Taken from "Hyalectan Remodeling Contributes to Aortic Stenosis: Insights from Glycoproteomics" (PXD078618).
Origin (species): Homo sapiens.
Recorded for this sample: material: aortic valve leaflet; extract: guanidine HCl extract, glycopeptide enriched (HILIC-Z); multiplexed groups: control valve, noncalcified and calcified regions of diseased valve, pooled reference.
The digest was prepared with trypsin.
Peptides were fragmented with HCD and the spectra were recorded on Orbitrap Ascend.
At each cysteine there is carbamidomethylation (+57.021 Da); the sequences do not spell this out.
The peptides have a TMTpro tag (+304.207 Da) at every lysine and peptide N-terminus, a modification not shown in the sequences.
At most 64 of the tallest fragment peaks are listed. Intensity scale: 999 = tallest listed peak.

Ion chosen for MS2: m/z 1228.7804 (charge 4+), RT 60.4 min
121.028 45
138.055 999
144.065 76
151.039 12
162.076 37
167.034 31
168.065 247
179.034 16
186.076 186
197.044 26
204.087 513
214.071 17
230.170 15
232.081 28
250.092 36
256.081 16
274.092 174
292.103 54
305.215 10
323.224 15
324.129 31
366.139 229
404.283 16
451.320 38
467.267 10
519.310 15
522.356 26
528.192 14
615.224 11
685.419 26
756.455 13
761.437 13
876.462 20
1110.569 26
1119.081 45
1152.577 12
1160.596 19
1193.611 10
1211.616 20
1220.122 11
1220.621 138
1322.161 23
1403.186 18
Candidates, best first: {"VDLEDFENNTAYAK, glycosylated (about 2675 Da of glycan, composition uncertain)": "90%"}
Neutral mass: 4911.092 Da
Assignments: 138.055 -> HexNAc fragment oxonium; 144.065 -> HexNAc fragment oxonium; 168.065 -> HexNAc-2H2O oxonium; 186.076 -> HexNAc-H2O oxonium; 204.087 -> HexNAc oxonium; 274.092 -> NeuAc-H2O oxonium; 292.103 -> NeuAc oxonium; 305.215 -> tag ion; 366.139 -> HexHexNAc oxonium; 404.283 -> b1; 451.320 -> y1; 519.310 -> b2; 522.356 -> y2; 528.192 -> Hex2HexNAc oxonium; 685.419 -> y3; 756.455 -> y4; 761.437 -> b4; 876.462 -> b5; 1119.081 -> Y0 2+; 1152.577 -> b7; 1220.621 -> Y1 2+; 1322.161 -> Y2 2+; 1403.186 -> Y3 2+